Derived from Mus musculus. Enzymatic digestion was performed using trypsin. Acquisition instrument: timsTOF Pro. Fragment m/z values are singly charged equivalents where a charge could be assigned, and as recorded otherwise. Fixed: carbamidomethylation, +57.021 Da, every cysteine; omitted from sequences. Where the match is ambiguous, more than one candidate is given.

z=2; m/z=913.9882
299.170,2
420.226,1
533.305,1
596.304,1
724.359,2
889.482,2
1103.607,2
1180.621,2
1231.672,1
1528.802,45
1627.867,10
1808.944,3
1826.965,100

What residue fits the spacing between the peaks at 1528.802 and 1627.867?
Spacing 99.065 -> valine (V), residue mass 99.068.

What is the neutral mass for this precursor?
It comes to 1825.962 Da, via (m/z − 1.00728) × 2.

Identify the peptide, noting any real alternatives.
1. AQVPAEQK(+86.04)ELNIICK	high

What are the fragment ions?
420.23	y3
533.31	y4
889.48	y7
1103.61	y8
1231.67	y9
1528.80	y12
1627.87	y13
299.17	b3
596.30	b6
724.36	b7
1180.62	b10
1826.97	p

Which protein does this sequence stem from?
Sulfite oxidase, mitochondrial (Suox, Q8R086), residues 496 to 510.

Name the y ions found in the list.
y3, y4, y7, y8, y9, y12 and y13.